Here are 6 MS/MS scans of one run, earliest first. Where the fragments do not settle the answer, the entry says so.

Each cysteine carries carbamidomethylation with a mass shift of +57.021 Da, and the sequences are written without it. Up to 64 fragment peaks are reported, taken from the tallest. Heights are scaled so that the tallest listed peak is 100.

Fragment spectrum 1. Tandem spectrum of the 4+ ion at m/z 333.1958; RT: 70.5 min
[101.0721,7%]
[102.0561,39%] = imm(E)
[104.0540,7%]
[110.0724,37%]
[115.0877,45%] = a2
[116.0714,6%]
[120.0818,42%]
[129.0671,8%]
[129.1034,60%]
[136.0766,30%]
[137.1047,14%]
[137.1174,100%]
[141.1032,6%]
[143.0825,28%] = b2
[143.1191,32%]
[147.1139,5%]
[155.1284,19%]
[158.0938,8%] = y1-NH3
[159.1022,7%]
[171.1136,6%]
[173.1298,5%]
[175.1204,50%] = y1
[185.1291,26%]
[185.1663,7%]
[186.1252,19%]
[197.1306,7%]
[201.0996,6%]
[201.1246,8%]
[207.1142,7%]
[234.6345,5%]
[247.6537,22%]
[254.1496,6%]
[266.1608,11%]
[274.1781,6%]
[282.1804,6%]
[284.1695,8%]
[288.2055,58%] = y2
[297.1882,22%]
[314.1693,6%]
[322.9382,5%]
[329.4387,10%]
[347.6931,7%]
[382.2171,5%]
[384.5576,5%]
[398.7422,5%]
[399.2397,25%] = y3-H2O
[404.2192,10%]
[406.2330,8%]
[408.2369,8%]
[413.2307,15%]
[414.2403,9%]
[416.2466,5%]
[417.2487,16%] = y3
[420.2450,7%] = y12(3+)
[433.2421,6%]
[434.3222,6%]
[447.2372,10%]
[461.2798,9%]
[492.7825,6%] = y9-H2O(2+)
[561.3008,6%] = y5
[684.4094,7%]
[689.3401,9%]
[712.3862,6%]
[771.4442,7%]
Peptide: AAGKLKAEGSEIR
ID confidence: 99%
Chemical formula: C56H100N18O19 | Protein: Protein disulfide-isomerase (P4HB, P07237)

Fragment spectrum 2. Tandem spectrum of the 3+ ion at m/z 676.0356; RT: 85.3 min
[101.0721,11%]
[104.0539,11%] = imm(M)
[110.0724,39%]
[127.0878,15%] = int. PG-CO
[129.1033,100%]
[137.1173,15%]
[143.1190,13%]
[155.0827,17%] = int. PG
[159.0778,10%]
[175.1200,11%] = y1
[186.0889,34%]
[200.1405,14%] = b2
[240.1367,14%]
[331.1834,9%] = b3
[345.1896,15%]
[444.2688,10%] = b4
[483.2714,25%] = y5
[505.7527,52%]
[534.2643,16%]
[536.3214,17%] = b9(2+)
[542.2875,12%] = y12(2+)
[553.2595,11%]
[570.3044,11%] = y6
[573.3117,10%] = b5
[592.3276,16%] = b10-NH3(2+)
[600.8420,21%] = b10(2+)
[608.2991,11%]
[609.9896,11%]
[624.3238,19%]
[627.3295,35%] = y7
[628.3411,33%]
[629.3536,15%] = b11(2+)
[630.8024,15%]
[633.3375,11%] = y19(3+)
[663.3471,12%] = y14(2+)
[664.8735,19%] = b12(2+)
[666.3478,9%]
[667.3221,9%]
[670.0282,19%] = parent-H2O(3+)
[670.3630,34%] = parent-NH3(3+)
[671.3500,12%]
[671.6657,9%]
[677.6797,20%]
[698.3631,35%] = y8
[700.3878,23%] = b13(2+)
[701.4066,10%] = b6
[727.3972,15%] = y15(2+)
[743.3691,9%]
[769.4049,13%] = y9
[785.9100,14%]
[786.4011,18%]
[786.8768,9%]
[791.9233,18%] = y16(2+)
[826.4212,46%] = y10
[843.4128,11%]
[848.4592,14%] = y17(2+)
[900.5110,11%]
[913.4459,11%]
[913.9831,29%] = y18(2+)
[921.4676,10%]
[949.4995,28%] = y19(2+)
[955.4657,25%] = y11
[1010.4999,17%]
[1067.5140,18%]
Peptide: KAMIEKLEKEGAAGSPGGPR
ID confidence: 99%
Chemical formula: C86H148N26O28S | Protein: Smoothelin (SMTN, P53814)

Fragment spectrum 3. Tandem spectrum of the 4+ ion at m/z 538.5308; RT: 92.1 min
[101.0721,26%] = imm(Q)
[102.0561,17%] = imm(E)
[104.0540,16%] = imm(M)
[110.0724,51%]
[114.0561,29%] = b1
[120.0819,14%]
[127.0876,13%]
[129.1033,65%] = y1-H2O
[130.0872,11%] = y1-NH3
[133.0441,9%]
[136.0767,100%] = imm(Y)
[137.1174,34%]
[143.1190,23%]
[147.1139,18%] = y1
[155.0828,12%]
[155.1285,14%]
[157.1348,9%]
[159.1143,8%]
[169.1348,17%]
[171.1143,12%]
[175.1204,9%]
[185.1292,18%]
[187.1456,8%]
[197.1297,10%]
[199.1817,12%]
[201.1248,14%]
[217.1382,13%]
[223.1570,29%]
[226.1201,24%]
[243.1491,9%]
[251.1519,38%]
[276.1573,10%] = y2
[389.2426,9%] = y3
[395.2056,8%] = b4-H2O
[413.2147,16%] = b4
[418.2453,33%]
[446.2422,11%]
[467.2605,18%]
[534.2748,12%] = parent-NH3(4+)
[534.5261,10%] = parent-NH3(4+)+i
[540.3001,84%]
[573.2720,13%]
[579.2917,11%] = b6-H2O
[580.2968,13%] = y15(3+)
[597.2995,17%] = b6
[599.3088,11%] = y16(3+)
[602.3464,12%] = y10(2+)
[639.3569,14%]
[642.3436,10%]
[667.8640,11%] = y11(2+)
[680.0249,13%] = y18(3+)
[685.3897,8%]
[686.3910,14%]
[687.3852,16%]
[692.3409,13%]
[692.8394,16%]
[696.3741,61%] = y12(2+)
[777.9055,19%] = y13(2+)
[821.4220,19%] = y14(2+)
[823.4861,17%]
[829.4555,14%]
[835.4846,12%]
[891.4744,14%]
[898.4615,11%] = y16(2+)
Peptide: (+42.01)-ANKGPSYGMSREVQSKIEK
ID confidence: 99%
Chemical formula: C91H151N27O31S | Protein: Transgelin (TAGLN, Q01995)

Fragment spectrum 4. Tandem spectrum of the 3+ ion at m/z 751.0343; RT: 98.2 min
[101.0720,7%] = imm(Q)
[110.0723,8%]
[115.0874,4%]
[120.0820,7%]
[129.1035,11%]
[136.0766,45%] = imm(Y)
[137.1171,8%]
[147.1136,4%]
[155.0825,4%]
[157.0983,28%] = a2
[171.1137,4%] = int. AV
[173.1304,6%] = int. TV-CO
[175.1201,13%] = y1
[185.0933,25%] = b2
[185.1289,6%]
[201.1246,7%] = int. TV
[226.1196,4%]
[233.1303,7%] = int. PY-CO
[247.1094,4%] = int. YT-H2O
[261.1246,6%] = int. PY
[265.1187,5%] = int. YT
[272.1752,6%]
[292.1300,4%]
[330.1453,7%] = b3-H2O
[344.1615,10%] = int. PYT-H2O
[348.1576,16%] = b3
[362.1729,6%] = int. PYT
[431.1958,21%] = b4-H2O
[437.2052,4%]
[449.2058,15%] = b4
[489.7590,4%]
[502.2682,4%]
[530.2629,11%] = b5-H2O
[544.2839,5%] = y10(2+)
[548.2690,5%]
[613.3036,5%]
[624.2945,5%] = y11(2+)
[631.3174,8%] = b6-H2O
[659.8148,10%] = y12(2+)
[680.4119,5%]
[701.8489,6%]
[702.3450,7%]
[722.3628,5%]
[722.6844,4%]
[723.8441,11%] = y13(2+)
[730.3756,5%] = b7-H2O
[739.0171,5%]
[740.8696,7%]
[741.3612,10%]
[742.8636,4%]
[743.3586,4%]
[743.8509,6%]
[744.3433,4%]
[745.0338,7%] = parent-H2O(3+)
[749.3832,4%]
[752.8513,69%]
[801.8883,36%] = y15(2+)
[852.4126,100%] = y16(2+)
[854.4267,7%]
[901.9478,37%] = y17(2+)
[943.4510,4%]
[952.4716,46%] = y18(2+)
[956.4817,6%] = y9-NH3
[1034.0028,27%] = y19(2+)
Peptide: SPYTVTVGQACNPSACRAVGR
ID confidence: 99%
Chemical formula: C92H151N31O31S2 | Protein: Filamin-A (FLNA, P21333)

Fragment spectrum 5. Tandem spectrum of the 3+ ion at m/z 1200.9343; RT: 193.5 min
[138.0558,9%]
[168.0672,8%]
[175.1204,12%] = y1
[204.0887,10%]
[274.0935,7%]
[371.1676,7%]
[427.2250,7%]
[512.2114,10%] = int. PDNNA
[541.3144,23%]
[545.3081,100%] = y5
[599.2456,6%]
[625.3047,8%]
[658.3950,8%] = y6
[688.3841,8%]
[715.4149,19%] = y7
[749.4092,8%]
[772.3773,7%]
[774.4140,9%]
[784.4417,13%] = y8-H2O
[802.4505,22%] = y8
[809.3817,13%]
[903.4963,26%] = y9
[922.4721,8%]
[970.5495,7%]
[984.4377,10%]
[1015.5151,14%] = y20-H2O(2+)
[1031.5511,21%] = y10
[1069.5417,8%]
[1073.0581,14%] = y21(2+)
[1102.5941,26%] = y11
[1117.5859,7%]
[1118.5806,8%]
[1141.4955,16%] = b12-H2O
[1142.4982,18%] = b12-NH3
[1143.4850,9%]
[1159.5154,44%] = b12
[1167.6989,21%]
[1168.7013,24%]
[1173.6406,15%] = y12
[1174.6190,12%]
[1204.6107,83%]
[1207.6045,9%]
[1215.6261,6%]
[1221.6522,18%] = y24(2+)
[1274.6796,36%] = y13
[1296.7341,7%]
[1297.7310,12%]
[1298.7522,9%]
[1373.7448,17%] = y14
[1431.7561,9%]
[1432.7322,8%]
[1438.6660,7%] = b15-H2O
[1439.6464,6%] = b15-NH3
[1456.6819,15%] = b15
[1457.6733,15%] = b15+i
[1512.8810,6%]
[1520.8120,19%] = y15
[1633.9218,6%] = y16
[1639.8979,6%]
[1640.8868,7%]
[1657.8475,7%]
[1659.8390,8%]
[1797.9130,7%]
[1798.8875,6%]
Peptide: LGCSPAN(+0.98)GNSTVPSLPDNNALFVTAAQTSGLPSSVR
ID confidence: 75%
Other contenders: LGCSPANGN(+0.98)STVPSLPDNNALFVTAAQTSGLPSSVR (15%)
The site of the modification is ambiguous.

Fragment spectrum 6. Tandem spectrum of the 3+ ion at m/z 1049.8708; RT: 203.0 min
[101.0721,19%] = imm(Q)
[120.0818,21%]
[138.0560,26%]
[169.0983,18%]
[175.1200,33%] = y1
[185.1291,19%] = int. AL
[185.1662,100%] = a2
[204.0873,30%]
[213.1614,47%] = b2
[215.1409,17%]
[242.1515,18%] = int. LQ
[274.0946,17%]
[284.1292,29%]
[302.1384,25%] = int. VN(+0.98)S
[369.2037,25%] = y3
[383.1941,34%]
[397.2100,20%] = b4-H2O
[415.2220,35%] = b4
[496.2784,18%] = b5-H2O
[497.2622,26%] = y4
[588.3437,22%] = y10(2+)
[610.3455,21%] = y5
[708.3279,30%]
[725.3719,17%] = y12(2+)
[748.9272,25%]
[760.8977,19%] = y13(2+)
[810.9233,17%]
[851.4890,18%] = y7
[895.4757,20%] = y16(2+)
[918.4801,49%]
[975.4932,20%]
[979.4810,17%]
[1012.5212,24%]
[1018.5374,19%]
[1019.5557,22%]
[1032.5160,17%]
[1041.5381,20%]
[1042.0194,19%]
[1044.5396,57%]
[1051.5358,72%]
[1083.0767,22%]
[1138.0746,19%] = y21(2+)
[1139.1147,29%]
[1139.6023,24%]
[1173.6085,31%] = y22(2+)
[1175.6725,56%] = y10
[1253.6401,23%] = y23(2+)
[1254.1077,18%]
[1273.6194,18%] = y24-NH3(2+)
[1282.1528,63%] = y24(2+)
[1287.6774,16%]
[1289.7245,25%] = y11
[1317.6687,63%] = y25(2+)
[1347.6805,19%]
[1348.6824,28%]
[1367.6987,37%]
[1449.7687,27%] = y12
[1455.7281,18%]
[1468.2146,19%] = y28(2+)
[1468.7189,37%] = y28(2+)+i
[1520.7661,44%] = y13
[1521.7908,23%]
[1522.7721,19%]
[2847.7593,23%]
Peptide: LVN(+0.98)SVAGCADDALAGLVACNPNLQLLQGHR
ID confidence: 99%
Chemical formula: C132H219N41O44S2 | Protein: Triokinase/FMN cyclase (TKFC, Q3LXA3)

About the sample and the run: The sample was prepared from Homo sapiens. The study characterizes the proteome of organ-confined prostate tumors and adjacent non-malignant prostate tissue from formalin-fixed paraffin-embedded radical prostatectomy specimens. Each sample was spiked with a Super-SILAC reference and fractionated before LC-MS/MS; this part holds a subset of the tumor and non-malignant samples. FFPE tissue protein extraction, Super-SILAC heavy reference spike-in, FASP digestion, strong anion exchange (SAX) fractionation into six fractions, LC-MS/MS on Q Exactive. Protease: trypsin. Fragmentation mode: HCD.